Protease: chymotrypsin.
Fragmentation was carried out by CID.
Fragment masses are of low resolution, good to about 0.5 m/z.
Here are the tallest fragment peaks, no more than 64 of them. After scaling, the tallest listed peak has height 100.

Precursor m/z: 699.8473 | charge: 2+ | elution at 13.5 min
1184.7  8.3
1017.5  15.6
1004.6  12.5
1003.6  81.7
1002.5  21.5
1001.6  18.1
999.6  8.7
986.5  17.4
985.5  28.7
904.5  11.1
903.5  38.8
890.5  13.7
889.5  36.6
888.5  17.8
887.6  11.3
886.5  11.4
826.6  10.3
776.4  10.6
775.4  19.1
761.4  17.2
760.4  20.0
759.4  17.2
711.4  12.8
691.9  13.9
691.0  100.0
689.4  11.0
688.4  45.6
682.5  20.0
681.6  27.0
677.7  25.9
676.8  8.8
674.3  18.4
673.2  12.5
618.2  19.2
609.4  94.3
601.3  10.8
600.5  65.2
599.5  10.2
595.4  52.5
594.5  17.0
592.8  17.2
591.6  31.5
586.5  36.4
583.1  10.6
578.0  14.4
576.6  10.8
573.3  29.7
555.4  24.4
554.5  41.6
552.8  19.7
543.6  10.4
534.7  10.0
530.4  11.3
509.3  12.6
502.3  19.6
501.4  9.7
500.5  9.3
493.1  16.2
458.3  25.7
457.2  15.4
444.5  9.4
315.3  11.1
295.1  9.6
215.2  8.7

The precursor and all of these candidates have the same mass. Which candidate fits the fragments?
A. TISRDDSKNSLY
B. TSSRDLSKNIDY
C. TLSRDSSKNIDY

Best fit: A
The number of matched b and y ions is 15 for A, 1 for B and 7 for C.

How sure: firm, 99%
Assignments:
mz,ion
691.0,prec-H2O 2+
609.4,b11 2+
688.4,b6
903.5,b8
573.3,b5
458.3,b4
775.4,b7
1017.5,b9
711.4,y6
886.5,b8-NH3
904.5,b8 iso1
689.4,b6 iso1
776.4,b7 iso1
826.6,y7
295.1,y2
999.6,b9-H2O
215.2,b2
1184.7,y10